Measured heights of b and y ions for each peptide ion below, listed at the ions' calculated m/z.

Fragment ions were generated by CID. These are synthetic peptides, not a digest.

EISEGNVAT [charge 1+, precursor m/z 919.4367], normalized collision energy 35
[459.2086,247] [b4], [461.2354,247] [y5], [516.2300,123] [b5], [590.2780,1235] [y6], [630.2729,1111] [b6]
[677.3101,3828] [y7], [729.3414,10000] [b7], [800.3785,9878] [b8]

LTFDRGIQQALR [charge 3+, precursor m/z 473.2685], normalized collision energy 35
[215.1390,800] [b2], [308.1823,100] [y5++], [359.2401,200] [y3], [393.2350,100] [y7++], [402.2242,500] [b7++]
[466.2534,200] [b8++], [487.2987,400] [y4], [528.7991,500] [y9++], [530.2827,200] [b9++], [565.8013,100] [b10++]
[602.3333,10000] [y10++], [615.3573,400] [y5], [652.8571,1899] [y11++], [803.4410,100] [b7]

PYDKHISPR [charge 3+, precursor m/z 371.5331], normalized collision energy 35
[175.1190,1100] [y1], [236.6475,300] [y4++], [252.6263,100] [b4++], [261.1234,800] [b2], [272.1717,1100] [y2]
[305.1770,10000] [y5++], [321.1557,600] [b5++], [359.2037,4900] [y3], [376.1503,1400] [b3], [377.6978,800] [b6++]
[421.2138,400] [b7++], [426.7379,2400] [y7++], [469.7402,500] [b8++], [472.2878,3301] [y4], [504.2453,1600] [b4]
[508.2696,6201] [y8++], [609.3467,1300] [y5], [641.3042,200] [b5]

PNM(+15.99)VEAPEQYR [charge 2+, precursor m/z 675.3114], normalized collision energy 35
[212.1030,900] [b2], [338.1823,500] [y2], [359.1384,2500] [b3], [446.7116,200] [y7++], [458.2068,2200] [b4]
[466.2408,1000] [y3], [569.7635,1100] [y9++], [587.2494,2000] [b5], [595.2834,600] [y4], [626.7850,800] [y10++]
[658.2865,3000] [b6], [692.3362,10000] [y5], [763.3734,7002] [y6], [884.3818,300] [b8], [892.4159,7500] [y7]
[991.4843,3899] [y8], [1012.4404,200] [b9], [1138.5198,1700] [y9], [1175.5038,300] [b10], [1252.5626,200] [y10]

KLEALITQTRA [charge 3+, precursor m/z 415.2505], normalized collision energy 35
[238.1348,728] [y4++], [242.1863,364] [b2], [246.1561,545] [y2], [288.6586,9272] [y5++], [334.7207,2910] [b6++]
[345.2007,2000] [y6++], [347.2037,3455] [y3], [371.2289,728] [b3], [385.2445,10000] [b7++], [442.2660,545] [b4]
[449.2738,1273] [b8++], [475.2623,5454] [y4], [499.7977,545] [b9++], [555.3501,6909] [b5], [558.3246,1455] [y10++]
[576.3100,5093] [y5], [577.8482,4363] [b10++], [668.4341,6362] [b6], [689.3940,182] [y6], [769.4818,545] [b7]

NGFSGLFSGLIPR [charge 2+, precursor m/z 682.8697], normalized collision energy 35
[272.1717,8198] [y2], [319.1401,2500] [b3], [385.2558,5298] [y3], [395.2345,200] [y7++], [406.1721,1000] [b4]
[463.1936,300] [b5], [480.2873,100] [y9++], [498.3398,800] [y4], [523.8033,200] [y10++], [555.3613,4199] [y5]
[576.2776,1801] [b6], [597.3375,1100] [y11++], [625.8482,700] [y12++], [642.3933,5298] [y6], [723.3461,900] [b7]
[789.4617,7100] [y7], [810.3781,1200] [b8], [867.3995,500] [b9], [902.5458,1100] [y8], [959.5673,3899] [y9]
[980.4836,3301] [b10], [1046.5994,7002] [y10], [1093.5676,10000] [b11], [1190.6205,300] [b12], [1193.6677,300] [y11]